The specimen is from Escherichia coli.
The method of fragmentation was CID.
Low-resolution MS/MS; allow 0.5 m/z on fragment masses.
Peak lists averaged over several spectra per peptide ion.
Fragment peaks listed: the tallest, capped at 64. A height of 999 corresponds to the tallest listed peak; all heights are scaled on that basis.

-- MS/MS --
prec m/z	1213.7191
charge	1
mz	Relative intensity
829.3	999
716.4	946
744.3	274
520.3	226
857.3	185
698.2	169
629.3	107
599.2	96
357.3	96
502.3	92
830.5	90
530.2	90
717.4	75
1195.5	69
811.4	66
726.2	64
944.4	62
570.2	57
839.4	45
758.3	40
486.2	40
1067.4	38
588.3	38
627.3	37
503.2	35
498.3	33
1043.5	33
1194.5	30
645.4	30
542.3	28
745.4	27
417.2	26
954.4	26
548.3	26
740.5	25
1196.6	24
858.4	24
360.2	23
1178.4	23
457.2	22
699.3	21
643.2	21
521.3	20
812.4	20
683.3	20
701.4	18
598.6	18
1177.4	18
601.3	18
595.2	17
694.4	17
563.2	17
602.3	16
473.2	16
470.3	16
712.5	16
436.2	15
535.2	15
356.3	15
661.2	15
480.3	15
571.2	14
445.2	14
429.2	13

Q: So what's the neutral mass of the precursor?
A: 1212.712 Da, i.e. (m/z − 1.00728) × 1.

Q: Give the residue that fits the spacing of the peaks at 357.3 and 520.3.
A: Observed 163.0, residue mass 163.1, matched to tyrosine (Y).

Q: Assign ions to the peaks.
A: y3 = 357.3, y4 = 520.3, y6 = 716.4, b8 = 857.3, y4-H2O = 502.3, y7 or a8 = 829.3, y4-H2O+i = 503.2, y4+i = 521.3, y6+i = 717.4, b8+i = 858.4

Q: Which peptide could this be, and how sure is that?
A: GIVDIPVYPLK
Est. probability: 0.99

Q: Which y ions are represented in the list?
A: y3, y4 and y6.

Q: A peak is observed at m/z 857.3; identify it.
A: The signal at m/z 857.3 is annotated b8: the first 8 residues (GIVDIPVY), charge 1+.